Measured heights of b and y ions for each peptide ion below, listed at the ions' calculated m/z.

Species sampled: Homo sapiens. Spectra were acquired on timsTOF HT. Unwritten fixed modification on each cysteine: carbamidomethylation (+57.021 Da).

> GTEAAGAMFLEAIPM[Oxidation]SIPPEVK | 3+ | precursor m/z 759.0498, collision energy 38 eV
288.119 41 b3
359.156 61 b4
375.224 69 y3
472.277 52 y4
507.270 91 y9(2+)
558.252 76 b7
569.329 100 y5
689.292 58 b8
769.445 31 y7
836.361 51 b9
949.445 41 b10
1013.534 75 y9
1078.487 67 b11

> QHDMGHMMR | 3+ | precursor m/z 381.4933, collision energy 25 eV
287.633 27 y4(2+)
306.159 17 y2
437.200 100 y3
574.259 24 y4
631.280 75 y5
762.321 31 y6
877.348 40 y7

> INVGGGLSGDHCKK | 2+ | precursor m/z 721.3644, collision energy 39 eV
327.203 83 b3
498.267 70 b6
572.297 57 y4
611.351 65 b7
831.378 50 y7
944.462 80 y8
1001.483 63 y9
1058.505 44 y10
1115.526 55 y11
1167.521 100 b12
1214.595 50 y12

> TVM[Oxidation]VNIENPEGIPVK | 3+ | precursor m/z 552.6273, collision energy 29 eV
343.234 54 y3
348.159 20 b3
370.221 74 y7(2+)
447.227 26 b4
513.340 30 y5
561.270 61 b5
642.382 88 y6
674.354 82 b6
739.435 100 y7
803.397 28 b7
853.478 56 y8
982.520 31 y9

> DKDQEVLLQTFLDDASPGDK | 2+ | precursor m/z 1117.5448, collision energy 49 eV
319.161 50 y3
416.214 69 y4
616.257 39 b5
689.310 37 y7
715.326 51 b6
828.410 49 b7
941.494 52 b8
1064.490 47 y10
1165.537 100 y11
1293.596 30 y12

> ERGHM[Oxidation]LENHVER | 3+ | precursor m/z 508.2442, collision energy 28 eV
304.162 64 y2
403.230 93 y3
435.200 100 b7(2+)
480.231 60 b4
540.289 93 y4
627.267 48 b5
654.332 85 y5
783.374 64 y6
896.458 57 y7

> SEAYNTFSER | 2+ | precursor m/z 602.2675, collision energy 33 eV
217.082 40 b2
391.194 79 y3
538.262 40 y4
639.310 61 y5
753.353 53 y6
900.373 30 b8
916.416 33 y7
987.453 100 y8

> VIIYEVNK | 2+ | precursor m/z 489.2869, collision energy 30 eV
261.156 75 y2
360.224 58 y3
489.267 79 y4
652.330 69 y5
765.414 100 y6

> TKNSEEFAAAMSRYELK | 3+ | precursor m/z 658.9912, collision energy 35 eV
260.197 70 y2
344.193 90 b3
431.225 50 b4
570.298 71 y10(2+)
643.832 72 y11(2+)
689.310 57 b6
708.353 79 y12(2+)
708.404 28 y5
772.874 100 y13(2+)
795.436 52 y6
816.390 62 y14(2+)
836.378 59 b7
873.412 80 y15(2+)
907.416 41 b8
926.476 35 y7
978.453 30 b9
997.514 47 y8
1068.551 39 y9
1139.588 57 y10

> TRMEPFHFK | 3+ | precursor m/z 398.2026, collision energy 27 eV
258.156 53 b2
294.181 100 y2
338.184 55 y5(2+)
389.197 43 b3
431.240 61 y3
518.239 84 b4
578.309 47 y4
615.292 55 b5
675.361 76 y5
762.360 40 b6
899.419 27 b7